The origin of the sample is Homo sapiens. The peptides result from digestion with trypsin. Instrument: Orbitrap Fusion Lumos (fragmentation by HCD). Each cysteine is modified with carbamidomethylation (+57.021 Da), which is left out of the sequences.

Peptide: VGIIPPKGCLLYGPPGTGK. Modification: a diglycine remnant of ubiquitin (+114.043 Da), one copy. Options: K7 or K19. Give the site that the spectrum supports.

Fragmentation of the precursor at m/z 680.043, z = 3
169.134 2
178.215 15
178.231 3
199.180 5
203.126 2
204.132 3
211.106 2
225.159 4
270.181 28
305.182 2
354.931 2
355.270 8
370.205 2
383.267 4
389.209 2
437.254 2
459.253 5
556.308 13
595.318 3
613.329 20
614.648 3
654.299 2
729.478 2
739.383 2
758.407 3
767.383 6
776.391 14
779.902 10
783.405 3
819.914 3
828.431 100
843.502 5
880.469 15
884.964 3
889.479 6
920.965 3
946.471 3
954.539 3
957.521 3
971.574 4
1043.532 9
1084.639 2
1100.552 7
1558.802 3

K7 is the modified position, so the peptide reads VGIIPPK(gg)GCLLYGPPGTGK. Putting the modification on K7 matches y6 at 556.308, y7 at 613.329 and y8 at 776.391; putting it on K19 does not.

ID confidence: firm, 99%
Matched peaks: 204.132 y2; 305.182 y3; 459.253 y5; 556.308 y6; 613.329 y7; 776.391 y8; 889.479 y9; 1558.802 y14; 779.902 y14²⁺; 828.431 y15²⁺; 884.964 y16²⁺; 270.181 b3; 383.267 b4; 595.318 y7-H2O; 819.914 y15-NH3²⁺; 355.270 a4; 654.299 int PPK(gg)GC; 767.383 int PPK(gg)GCL